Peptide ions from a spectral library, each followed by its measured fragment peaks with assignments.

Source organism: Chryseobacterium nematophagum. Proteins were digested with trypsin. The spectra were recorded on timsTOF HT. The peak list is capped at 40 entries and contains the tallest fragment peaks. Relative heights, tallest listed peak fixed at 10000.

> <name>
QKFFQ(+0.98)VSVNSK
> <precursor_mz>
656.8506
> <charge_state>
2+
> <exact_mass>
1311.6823
Mz 335.17, h 507
Mz 406.21, h 655
Mz 477.24, h 582
Mz 533.29, h 733, id b(4)-18
Mz 631.78, h 597
Mz 633.36, h 829, id y(6)
Mz 647.84, h 4832, id precursor-18^2+
Mz 652.32, h 617
Mz 682.31, h 528
Mz 704.30, h 880
Mz 731.84, h 567
Mz 761.37, h 459
Mz 761.40, h 691, id b(6)-18
Mz 762.38, h 476, id b(6)-17
Mz 762.39, h 629, id y(7)
Mz 788.38, h 505
Mz 816.45, h 471
Mz 836.34, h 790
Mz 836.35, h 578
Mz 889.36, h 812
Mz 907.38, h 1042
Mz 909.47, h 1123, id y(8)
Mz 977.42, h 720
Mz 1012.46, h 513
Mz 1056.54, h 1663, id y(9)
Mz 1074.54, h 502
Mz 1109.50, h 572
Mz 1110.50, h 576
Mz 1112.61, h 892
Mz 1181.53, h 1369
Mz 1184.64, h 955, id y(10)
Mz 1214.54, h 972
Mz 1224.52, h 569
Mz 1239.56, h 492
Mz 1267.56, h 668
Mz 1277.65, h 883
Mz 1294.56, h 1533
Mz 1294.67, h 10000
Mz 1312.57, h 2734
Mz 1312.62, h 930
Match confidence: confident, 98%